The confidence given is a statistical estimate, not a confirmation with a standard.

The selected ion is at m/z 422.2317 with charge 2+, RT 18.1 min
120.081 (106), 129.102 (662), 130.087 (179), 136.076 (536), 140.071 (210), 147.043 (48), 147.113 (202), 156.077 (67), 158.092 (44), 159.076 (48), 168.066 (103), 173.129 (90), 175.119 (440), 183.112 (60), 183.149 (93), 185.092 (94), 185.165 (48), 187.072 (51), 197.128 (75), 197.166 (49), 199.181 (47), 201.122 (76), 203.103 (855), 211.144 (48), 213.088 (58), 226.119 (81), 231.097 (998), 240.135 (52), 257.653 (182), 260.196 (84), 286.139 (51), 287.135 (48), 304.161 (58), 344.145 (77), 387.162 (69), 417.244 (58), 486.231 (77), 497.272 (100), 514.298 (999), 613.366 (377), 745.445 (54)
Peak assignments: 514.298 -> y4, 231.097 -> b2, 203.103 -> a2, 175.119 -> y1, 613.366 -> y5, 257.653 -> y4++, 497.272 -> y4-NH3, 183.149 -> internal PL-CO, 197.128 -> internal VP, 304.161 -> y2, 417.244 -> y3, 213.088 -> b2-H2O, 211.144 -> internal PL, 287.135 -> y2-NH3, 158.092 -> y1-NH3
Suggested sequence: TEVPLER - 99%
Mods: none | Mass error: -1.1 ppm | Intensity explained: 58% | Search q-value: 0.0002 | Neutral mass: 842.449 Da | Residues whose order the peaks leave open: T1-E2

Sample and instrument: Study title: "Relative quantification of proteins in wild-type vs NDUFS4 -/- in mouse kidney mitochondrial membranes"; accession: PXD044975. The sample was sourced from Mus musculus. Recorded for this sample: material: kidney mitochondrial membranes; genotype: wild type; health: healthy; time: age 4-5 weeks. Protein digestion was performed with trypsin. Acquisition: HCD on Q Exactive HF.